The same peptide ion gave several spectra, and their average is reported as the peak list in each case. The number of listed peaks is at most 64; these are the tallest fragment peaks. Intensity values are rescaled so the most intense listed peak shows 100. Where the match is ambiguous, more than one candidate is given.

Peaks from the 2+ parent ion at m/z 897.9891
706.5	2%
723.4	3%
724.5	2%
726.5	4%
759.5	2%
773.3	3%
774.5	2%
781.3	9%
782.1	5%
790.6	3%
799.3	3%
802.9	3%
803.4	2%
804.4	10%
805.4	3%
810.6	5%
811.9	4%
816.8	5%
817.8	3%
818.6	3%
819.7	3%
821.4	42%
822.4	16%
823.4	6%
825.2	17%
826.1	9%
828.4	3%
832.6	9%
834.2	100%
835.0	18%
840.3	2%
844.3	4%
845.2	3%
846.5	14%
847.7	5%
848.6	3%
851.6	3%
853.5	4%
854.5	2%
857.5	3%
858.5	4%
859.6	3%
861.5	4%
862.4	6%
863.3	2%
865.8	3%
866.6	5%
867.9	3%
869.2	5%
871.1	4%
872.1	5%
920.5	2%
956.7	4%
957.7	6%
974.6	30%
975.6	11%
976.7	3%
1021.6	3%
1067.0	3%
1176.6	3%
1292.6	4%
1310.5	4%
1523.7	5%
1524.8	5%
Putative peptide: RDIYASDVTISAIRSK
Probability correct: 0.99
Mods: none | Formula: C77H131N23O26 | Explained intensity: 34% | Cleavages seen: 8 of 15 | From protein: Probable phosphatase SPAC5H10.03 (SPAC5H10.03, Q09676)
Labelled peaks:
706.5	b6
781.3	b14^2
803.4	b7-18
804.4	b7-17
805.4	b7-17 M+1
821.4	b7
822.4	b7 M+1
825.2	b15^2
857.5	y8-18
858.5	y8-17
920.5	b8
974.6	y9
975.6	y9 M+1
1021.6	b9
1176.6	y11
1292.6	b12

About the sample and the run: The sample analysed here came from Schizosaccharomyces pombe. For these spectra the fragmentation method was CID. Fragments were measured at unit resolution, so match them within 0.5 m/z.